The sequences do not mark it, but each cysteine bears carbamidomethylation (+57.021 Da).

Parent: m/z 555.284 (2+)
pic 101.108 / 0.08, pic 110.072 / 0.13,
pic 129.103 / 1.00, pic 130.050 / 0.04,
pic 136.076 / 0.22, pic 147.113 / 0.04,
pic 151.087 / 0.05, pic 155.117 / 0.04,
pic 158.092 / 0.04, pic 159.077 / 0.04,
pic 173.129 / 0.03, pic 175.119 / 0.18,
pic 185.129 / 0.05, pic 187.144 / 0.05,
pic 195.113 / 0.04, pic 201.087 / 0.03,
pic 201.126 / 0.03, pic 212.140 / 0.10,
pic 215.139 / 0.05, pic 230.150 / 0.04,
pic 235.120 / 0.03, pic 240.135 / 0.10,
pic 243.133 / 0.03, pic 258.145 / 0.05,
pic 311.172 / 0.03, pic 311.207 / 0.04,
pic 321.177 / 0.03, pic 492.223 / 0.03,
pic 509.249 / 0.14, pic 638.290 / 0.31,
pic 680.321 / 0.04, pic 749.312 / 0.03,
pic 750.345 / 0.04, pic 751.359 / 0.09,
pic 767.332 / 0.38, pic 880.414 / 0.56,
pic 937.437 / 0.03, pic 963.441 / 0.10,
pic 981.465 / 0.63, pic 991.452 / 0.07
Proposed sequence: KTLEENYGR
Match confidence: 0.99
Modified residues: none; Monoisotopic mass: 1108.5513 Da; Share of listed intensity explained: 56%; Backbone bonds with an ion: 6 of 8; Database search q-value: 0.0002; Protein: Farnesyl pyrophosphate synthase (fpp, Q92250); Residues: 276-284; Organism: Neurospora crassa; Order not fixed by the main ion series: N6-G8
Peak annotations: a1 101.108, imm. Y 136.076, y1-NH3 158.092, y1 175.119, int TL-CO 187.144, b2-H2O 212.140, int TL 215.139, b2 230.150, int LE 243.133, y4-NH3 492.223, y4 509.249, y5 638.290, y6 767.332, y7 880.414, y8 981.465

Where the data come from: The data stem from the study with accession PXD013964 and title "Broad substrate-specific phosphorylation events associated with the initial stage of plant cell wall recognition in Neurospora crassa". Sample: Neurospora crassa. The sample: strain: FGSC 2489; genotype: wild type; medium: Vogel's salts, pre-grown on 2% sucrose; treatment: D-galacturonic acid + L-rhamnose; dose: 1 mM each; time: 2 minute. Protease for the digest: trypsin. Spectrometer: Q Exactive.